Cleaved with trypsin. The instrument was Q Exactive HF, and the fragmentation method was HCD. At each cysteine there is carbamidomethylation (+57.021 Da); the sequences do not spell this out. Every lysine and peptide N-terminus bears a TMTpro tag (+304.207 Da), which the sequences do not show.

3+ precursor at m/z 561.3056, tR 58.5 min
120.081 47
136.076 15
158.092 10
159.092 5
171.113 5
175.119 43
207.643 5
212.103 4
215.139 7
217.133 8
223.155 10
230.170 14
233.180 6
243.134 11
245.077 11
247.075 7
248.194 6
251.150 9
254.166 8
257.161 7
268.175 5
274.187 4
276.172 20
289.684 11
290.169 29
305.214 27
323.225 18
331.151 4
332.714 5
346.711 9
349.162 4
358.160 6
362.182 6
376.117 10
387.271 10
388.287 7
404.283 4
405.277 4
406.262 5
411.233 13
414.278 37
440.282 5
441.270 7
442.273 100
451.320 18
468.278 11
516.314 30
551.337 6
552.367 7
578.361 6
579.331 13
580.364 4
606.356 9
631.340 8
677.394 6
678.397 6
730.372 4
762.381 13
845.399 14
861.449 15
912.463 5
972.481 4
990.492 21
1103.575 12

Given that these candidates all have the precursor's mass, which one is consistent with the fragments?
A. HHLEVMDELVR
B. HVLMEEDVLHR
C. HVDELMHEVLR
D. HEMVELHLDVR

HHLEVMDELVR, labeled A. Count the b and y ions that match: 14 for A, 2 for B, 4 for C and 3 for D.

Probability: 99%
Annotation: 158.09 y1-NH3, 175.12 y1, 215.14 int(LE-CO), 223.16 int(HL-CO), 243.13 int(LE), 245.08 int(DE), 247.08 int(MD), 251.15 int(HL), 257.16 y2-NH3, 274.19 y2, 290.17 b2^2, 305.21 cleaved tag, 346.71 b3^2, 358.16 int(DEL), 376.12 int(MDE), 387.27 y3, 411.23 b4^2, 414.28 a1, 442.27 b1, 516.31 y4, 551.34 a2, 579.33 b2, 631.34 y5, 762.38 y6, 861.45 y7, 972.48 y8-H2O, 990.49 y8, 1103.58 y9